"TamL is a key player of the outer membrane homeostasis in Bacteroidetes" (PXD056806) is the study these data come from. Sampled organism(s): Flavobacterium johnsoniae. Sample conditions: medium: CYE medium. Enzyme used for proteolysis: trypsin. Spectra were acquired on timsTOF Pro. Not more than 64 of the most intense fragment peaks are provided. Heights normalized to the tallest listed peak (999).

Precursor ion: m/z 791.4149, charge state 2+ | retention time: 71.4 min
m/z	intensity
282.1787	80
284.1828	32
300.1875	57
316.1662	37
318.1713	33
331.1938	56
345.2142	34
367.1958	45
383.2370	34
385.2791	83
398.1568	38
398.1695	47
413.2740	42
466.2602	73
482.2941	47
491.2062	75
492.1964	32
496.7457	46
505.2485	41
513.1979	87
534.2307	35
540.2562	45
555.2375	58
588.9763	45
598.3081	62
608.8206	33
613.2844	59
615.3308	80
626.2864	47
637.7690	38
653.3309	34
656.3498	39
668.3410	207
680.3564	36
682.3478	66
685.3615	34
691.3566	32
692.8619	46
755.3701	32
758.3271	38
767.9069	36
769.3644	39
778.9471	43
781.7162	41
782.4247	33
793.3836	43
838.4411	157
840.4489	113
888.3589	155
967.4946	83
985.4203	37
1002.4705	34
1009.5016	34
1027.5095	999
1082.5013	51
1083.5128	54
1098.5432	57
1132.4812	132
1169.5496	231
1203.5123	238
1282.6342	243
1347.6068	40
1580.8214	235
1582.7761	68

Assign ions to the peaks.
367.1958 -> y3; 466.2602 -> y4; 668.3410 -> y6; 838.4411 -> y8; 967.4946 -> y9; 1082.5013 -> y10; 1169.5496 -> y11; 1282.6342 -> y12; 691.3566 -> y13²⁺; 300.1875 -> b3; 413.2740 -> b4; 615.3308 -> b6; 682.3478 -> y13-H2O²⁺; 282.1787 -> b3-H2O; 482.2941 -> b5-H2O; 1098.5432 -> b11-H2O; 385.2791 -> a4; 316.1662 -> int(IAM); 1083.5128 -> y10 M+1

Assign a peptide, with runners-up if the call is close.
ISVLSDEGIAMVGYK (firm)

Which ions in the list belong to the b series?
b3, b4 and b6.

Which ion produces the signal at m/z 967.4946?
Peak at m/z 967.4946, assigned y9: the last 9 residues (EGIAMVGYK), charge 1+.

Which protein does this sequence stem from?
Transcription elongation factor GreAB (BKM63_12435, A0A1J7BSX3), residues 86 to 100 (shared; other genes: 1).

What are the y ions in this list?
y3, y4, y6, y8, y9, y10, y11, y12 and y13.